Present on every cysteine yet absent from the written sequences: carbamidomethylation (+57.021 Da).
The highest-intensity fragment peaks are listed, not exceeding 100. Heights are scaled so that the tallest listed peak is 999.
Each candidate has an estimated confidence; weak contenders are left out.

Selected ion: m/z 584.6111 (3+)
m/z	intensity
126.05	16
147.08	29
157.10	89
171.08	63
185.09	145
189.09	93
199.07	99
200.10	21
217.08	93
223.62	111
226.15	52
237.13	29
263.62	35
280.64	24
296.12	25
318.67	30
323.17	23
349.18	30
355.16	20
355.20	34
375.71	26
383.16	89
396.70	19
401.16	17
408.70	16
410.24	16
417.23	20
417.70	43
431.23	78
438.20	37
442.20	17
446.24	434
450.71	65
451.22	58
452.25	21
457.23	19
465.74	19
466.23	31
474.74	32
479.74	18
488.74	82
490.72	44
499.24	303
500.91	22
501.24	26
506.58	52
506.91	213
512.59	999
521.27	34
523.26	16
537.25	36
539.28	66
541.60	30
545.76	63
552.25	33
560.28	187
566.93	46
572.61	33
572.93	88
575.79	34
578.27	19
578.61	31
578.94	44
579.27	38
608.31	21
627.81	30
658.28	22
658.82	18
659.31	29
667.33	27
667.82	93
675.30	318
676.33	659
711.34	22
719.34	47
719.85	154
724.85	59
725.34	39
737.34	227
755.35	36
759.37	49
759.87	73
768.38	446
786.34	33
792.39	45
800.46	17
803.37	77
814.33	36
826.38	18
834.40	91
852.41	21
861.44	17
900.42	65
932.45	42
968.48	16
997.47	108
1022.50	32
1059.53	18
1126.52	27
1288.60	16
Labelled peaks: 349.18 [y3+ +SSR] | 446.24 [y4+ +P] | 223.62 [y4++] | 560.28 [y5+ +N] | 280.64 [y5++] | 675.30 [y6+ +D] | 803.37 [y7+ +Q] | 900.42 [y8+ +P] | 450.71 [y8++] | 997.47 [y9+ +P] | 499.24 [y9++] | 1126.52 [y10+ +E] | 627.81 [y11++ +K] | 676.33 [y12++ +P] | 719.85 [y13++ +S] | 768.38 [y14++ +P] | 512.59 [y14+++] | 541.60 [y15+++ +S] | 217.08 [b2+ +ES] | 401.16 [b4+ +PS] | 755.35 [b7+ +PKE] | 852.41 [b8+ +P] | 658.28 [y6-NH3+] | 786.34 [y7-NH3+] | 442.20 [y8-NH3++] | 490.72 [y9-NH3++] | 667.33 [y12-H2O++] | 667.82 [y12-NH3++] | 711.34 [y13-NH3++] | 759.37 [y14-H2O++] | 759.87 [y14-NH3++] | 199.07 [b2-H2O+] | 296.12 [b3-H2O+] | 383.16 [b4-H2O+] | 608.31 [b6-H2O+] | 737.34 [b7-H2O+] | 834.40 [b8-H2O+] | 417.70 [b8-H2O++] | 466.23 [b9-H2O++] | 189.09 [a2+] | 578.61 [prec-H2O+++] | 157.10 [SP-CO internal] | 185.09 [SP internal] | 226.15 [PK internal] | 323.17 [PPQ internal] | 410.24 [PSPK internal] | 438.20 [PPQD internal] | 452.25 [PKEP internal] | 539.28 [PSPKE internal] | 578.94 [prec-H2O+++ M+1]
Call: ESPSPKEPPQDNPSSR
Confidence: very high
Mods: none; Molecular formula: C72H114N22O29; Calculated mass: 1750.8122 Da; Share of listed intensity explained: 76%; Bond coverage: 13 of 15; Order not shown by the fragments: S14-R16

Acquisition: Experimental condition: run type: standard. The fragmentation method was HCD. Source: synthetic peptides.